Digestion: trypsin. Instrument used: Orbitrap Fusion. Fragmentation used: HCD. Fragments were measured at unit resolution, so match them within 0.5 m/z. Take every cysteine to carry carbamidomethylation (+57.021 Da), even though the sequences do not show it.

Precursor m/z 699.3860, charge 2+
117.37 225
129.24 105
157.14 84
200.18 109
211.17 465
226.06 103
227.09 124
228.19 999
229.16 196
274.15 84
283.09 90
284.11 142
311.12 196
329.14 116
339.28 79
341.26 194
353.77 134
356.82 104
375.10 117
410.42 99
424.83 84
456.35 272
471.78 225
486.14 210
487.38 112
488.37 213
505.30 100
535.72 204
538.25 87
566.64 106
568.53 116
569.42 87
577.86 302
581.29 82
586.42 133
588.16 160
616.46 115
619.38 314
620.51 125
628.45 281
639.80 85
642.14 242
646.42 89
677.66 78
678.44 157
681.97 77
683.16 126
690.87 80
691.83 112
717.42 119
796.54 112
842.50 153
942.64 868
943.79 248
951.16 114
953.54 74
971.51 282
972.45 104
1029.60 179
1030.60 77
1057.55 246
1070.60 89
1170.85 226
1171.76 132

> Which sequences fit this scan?
1. VQLDPQTGAIVEK, 99%

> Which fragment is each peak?
  129.24 y(1)-H2O
  200.18 a(2)
  211.17 b(2)-NH3
  228.19 b(2)
  341.26 b(3)
  375.10 y(3)
  456.35 b(4)
  471.78 y(9)++
  488.37 y(4)
  616.46 y(6)
  717.42 y(7)
  942.64 y(9)
  943.79 y(9) isotope
  1057.55 y(10)
  1170.85 y(11)
  1171.76 y(11) isotope